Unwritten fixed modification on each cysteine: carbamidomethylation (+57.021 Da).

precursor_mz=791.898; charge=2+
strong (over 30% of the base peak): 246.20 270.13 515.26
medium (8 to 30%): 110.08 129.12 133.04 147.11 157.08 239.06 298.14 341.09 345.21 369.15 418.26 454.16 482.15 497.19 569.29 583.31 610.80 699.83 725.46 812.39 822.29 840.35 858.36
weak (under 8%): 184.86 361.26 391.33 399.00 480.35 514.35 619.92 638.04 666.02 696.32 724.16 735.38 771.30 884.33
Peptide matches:
1. ALCHTTSSPLPGDVK (99%)
Modified residues: only the fixed ones; Molecular formula: C67H111N19O23S; Precursor neutral mass: 1581.781 Da
What each peak is: 110.08 immonium H | 129.12 y1-H2O | 147.11 y1 | 157.08 a2 | 246.20 y2 | 345.21 b3 | 361.26 y3 | 418.26 y4 | 454.16 a4 | 482.15 b4 | 497.19 y5-H2O | 515.26 y5 | 583.31 b5 | 610.80 y12-H2O^2 | 619.92 y12^2 | 699.83 y13^2 | 725.46 y7 | 771.30 b7 | 812.39 y8 | 840.35 b8-H2O | 858.36 b8

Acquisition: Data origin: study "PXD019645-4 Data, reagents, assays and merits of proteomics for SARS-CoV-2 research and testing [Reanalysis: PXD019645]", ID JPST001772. Digestion of the proteins employed trypsin. Instrument used: Orbitrap Fusion Lumos. The fragment scans are low resolution (about ±0.5 m/z).